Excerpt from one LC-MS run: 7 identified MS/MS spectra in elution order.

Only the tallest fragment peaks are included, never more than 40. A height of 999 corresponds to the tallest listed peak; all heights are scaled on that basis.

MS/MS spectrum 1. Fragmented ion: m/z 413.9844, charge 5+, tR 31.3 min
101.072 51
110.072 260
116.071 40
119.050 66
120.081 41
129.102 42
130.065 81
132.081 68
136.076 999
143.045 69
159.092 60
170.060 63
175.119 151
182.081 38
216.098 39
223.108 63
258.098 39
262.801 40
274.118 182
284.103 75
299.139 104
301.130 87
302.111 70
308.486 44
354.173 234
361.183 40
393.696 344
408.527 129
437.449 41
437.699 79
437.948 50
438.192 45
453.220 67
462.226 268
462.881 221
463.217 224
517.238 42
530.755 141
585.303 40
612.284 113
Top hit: DWQSYYYHHPQDRDR
Estimated probability: 0.99
Mods: none; Precursor error: +1.4 ppm
Marked peaks:
* 136.08 = immonium Y
* 393.70 = y6^2+
* 462.23 = y7^2+
* 110.07 = immonium H
* 354.17 = y8^3+
* 463.22 = y10^3+ iso1
* 462.88 = y10^3+
* 274.12 = a2
* 175.12 = y1
* 530.76 = y8^2+
* 408.53 = y9^3+
* 612.28 = y9^2+
* 301.13 = internal YH
* 284.10 = b2-H2O
* 302.11 = b2
* 453.22 = y7-H2O^2+
* 159.09 = immonium W
* 101.07 = immonium Q
* 308.49 = y7^3+
* 517.24 = y11^3+
* 262.80 = y6^3+
* 216.10 = internal QS

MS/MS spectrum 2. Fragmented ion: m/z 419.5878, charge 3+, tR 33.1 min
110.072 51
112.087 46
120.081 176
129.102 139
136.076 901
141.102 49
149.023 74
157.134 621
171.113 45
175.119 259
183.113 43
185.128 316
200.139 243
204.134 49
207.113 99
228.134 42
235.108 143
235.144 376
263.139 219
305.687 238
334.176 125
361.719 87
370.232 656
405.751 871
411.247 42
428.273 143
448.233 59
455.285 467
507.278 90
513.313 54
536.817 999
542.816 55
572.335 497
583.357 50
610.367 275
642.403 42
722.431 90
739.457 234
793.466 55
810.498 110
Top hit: LAYVAPTIPRR
Estimated probability: 0.99
Mods: none; Precursor error: +1.2 ppm
Marked peaks:
* 536.82 = y9^2+
* 136.08 = immonium Y
* 405.75 = y7^2+
* 370.23 = y6^2+
* 157.13 = a2
* 572.34 = y10^2+
* 455.29 = y8^2+
* 235.14 = internal YV-CO
* 185.13 = b2
* 175.12 = y1
* 739.46 = y6
* 263.14 = internal YV
* 428.27 = y3
* 235.11 = internal AY
* 334.18 = internal AYV
* 810.50 = y7
* 207.11 = internal AY-CO
* 722.43 = y6-NH3
* 361.72 = y6-NH3^2+
* 793.47 = y7-NH3
* 112.09 = immonium R-NH3
* 171.11 = internal VA
* 642.40 = y5
* 411.25 = y3-NH3

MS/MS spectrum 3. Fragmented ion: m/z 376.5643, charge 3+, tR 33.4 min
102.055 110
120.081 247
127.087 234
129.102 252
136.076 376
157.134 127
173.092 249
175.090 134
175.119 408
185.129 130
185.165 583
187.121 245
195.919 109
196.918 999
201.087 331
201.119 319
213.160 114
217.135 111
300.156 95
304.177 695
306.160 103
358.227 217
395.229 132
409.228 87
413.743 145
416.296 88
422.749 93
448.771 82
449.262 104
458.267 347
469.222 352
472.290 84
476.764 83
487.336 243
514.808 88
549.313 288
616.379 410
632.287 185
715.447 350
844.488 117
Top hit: VLAEVEALKR
Estimated probability: 0.99
Mods: none; Precursor error: +0.1 ppm
Marked peaks:
* 185.17 = a2
* 616.38 = y5
* 175.12 = y1
* 715.45 = y6
* 458.27 = y8^2+
* 487.34 = y4
* 358.23 = y6^2+
* 413.74 = y7-H2O^2+
* 395.23 = b4-H2O
* 844.49 = y7
* 213.16 = b2
* 102.06 = immonium E
* 449.26 = y8-H2O^2+
* 300.16 = internal AEV
* 422.75 = y7^2+
* 416.30 = y3
* 514.81 = y9^2+

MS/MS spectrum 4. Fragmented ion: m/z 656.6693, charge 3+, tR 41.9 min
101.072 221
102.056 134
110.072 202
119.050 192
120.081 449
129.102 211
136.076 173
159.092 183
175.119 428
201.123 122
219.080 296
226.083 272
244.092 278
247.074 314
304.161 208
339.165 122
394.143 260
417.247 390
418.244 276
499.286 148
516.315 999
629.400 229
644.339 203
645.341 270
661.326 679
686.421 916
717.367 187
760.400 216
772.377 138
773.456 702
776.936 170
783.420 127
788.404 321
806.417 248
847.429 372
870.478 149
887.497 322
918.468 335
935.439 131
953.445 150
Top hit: ENLLHQAM[Oxidation]QNSGIVLER
Estimated probability: 0.99
Mods: oxidation on M8; Precursor error: -1.7 ppm
Marked peaks:
* 516.32 = y4
* 686.42 = y6
* 773.46 = y7
* 175.12 = y1
* 417.25 = y3
* 887.50 = y8
* 788.40 = b7-H2O
* 219.08 = internal AM[Oxidation]
* 244.09 = b2
* 226.08 = b2-H2O
* 806.42 = b7
* 629.40 = y5
* 101.07 = immonium Q
* 304.16 = y2
* 110.07 = immonium H
* 717.37 = b6-H2O
* 953.45 = b8
* 499.29 = y4-NH3
* 102.06 = a1
* 935.44 = b8-H2O
* 339.17 = b3-H2O

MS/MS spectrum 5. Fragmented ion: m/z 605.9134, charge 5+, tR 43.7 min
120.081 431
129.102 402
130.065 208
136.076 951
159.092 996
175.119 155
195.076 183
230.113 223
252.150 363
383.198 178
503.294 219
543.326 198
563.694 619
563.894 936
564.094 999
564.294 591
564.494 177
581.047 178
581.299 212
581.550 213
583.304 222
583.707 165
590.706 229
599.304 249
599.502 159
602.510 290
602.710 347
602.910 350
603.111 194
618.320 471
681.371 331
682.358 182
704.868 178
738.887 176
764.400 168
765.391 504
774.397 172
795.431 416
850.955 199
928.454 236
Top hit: NPHEVKPAYATRYAITVWYFDAKER
Estimated probability: 0.90
Mods: none; Precursor error: +2.0 ppm
Marked peaks:
* 564.09 = y23^5+ iso2
* 159.09 = immonium W
* 136.08 = immonium Y
* 563.89 = y23^5+ iso1
* 563.69 = y23^5+
* 564.29 = y23^5+ iso3
* 765.39 = y6
* 618.32 = y5
* 120.08 = immonium F
* 252.15 = y4^2+
* 602.91 = p-NH3^5+ iso2
* 602.71 = p-NH3^5+ iso1
* 602.51 = p-NH3^5+
* 928.45 = y7
* 503.29 = y4
* 603.11 = p-NH3^5+ iso3
* 195.08 = b2-NH3
* 383.20 = y6^2+
* 774.40 = y19^3+
* 175.12 = y1

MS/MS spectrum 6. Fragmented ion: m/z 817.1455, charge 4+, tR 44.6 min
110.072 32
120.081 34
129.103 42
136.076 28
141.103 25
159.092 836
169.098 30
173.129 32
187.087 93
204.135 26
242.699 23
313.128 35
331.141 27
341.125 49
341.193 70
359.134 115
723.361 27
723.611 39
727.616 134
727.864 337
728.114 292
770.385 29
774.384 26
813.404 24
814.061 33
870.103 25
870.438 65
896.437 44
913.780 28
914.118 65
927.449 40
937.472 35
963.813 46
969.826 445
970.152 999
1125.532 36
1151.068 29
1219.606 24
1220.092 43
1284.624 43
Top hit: DGWPAMGIHGDKSQQERDWVLNEFKHGK
Estimated probability: 0.90
Mods: none; Precursor error: +0.2 ppm
Marked peaks:
* 970.15 = y25^3+ iso1
* 159.09 = immonium W
* 969.83 = y25^3+
* 727.86 = y25^4+ iso1
* 728.11 = y25^4+ iso2
* 727.62 = y25^4+
* 359.13 = b3
* 341.19 = y3
* 914.12 = y23^3+ iso1
* 870.44 = y22^3+ iso1
* 341.13 = b3-H2O
* 129.10 = y1-H2O
* 937.47 = y24^3+
* 120.08 = immonium F
* 110.07 = immonium H
* 169.10 = internal PA
* 1151.07 = y19^2+
* 913.78 = y23^3+
* 331.14 = a3
* 204.14 = y2
* 141.10 = internal PA-CO
* 870.10 = y22^3+
* 1219.61 = y20^2+
* 813.40 = y20^3+

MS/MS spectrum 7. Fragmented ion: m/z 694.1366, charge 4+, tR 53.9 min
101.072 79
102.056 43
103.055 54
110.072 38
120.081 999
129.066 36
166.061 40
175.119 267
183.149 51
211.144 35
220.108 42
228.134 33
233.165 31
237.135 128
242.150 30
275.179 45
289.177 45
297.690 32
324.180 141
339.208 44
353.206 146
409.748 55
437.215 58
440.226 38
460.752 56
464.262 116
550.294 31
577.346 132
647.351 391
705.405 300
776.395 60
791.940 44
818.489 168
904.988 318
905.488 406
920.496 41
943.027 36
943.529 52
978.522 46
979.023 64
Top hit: VHGGLLQIFPEGRPVVANIEPLFDR
Estimated probability: 0.99
Mods: none; Precursor error: +3.5 ppm
Marked peaks:
* 120.08 = immonium F
* 905.49 = y16^2+ iso1
* 647.35 = y5
* 904.99 = y16^2+
* 705.41 = b7
* 175.12 = y1
* 818.49 = b8
* 353.21 = b7^2+
* 324.18 = y5^2+
* 577.35 = b6
* 237.14 = b2
* 464.26 = b5
* 101.07 = immonium Q
* 979.02 = y17^2+ iso1
* 776.40 = y6
* 437.22 = y3
* 409.75 = b8^2+
* 943.53 = b18^2+ iso1
* 183.15 = internal PL-CO
* 978.52 = y17^2+
* 289.18 = b6^2+
* 791.94 = y14^2+
* 102.06 = immonium E
* 110.07 = immonium H
* 440.23 = internal PEGR
* 943.03 = b18^2+
* 211.14 = internal PL
* 228.13 = internal NI
* 550.29 = y4
* 242.15 = internal LQ

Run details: Sample source (organism): Homo sapiens. Sample conditions: strain: HEK293T; medium: DMEM with 10% fetal calf serum and 2 mM glutamine; method: Q Exactive, HCD, label-free. Protein digestion was performed with trypsin. Dissociation method: HCD.